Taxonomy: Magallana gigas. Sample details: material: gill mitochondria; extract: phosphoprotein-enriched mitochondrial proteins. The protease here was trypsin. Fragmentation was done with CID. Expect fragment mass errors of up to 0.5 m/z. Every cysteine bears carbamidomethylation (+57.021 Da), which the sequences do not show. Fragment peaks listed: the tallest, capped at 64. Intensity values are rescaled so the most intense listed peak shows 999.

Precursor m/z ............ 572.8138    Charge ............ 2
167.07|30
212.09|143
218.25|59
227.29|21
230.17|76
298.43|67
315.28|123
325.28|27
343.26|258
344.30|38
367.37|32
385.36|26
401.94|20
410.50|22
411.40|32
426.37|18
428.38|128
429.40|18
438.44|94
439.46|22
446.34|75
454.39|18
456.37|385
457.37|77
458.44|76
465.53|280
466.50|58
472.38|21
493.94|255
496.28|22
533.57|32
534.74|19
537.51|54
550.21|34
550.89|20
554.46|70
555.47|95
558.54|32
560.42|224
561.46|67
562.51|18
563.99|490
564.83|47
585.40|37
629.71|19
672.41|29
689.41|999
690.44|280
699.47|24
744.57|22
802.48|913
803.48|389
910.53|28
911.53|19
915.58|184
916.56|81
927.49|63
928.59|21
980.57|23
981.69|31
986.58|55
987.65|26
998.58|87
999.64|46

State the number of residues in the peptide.
Its length is 11 residues.

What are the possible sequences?
ASALIENDLAK (almost certain, 99%)

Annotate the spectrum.
212.09 -> b3-H2O; 218.25 -> y2; 230.17 -> b3; 315.28 -> a4; 325.28 -> b4-H2O; 343.26 -> b4; 401.94 -> y7++; 428.38 -> a5 or y4-H2O; 438.44 -> b5-H2O; 439.46 -> b5-H2O M+1; 446.34 -> y4; 456.37 -> b5; 457.37 -> b5 M+1; 493.94 -> y9++; 537.51 -> y10++; 560.42 -> y5; 561.46 -> y5 M+1; 563.99 -> precursor-H2O++; 585.40 -> b6; 672.41 -> y6-NH3; 689.41 -> y6; 690.44 -> y6 M+1; 699.47 -> b7; 802.48 -> y7; 803.48 -> y7 M+1; 910.53 -> b9-NH3; 911.53 -> b9-NH3 M+1; 915.58 -> y8; 916.56 -> y8 M+1; 927.49 -> b9; 928.59 -> b9 M+1; 980.57 -> b10-H2O; 986.58 -> y9; 987.65 -> y9 M+1; 998.58 -> b10; 999.64 -> b10 M+1

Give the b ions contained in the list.
b3, b4, b5, b6, b7, b9 and b10.

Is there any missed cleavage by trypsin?
There are none.

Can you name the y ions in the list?
y2, y4, y5, y6, y7, y8, y9 and y10.

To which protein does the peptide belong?
glutamate dehydrogenase [NAD(P)(+)] (CGI_10017227, K1QRQ2), residues 60 to 70.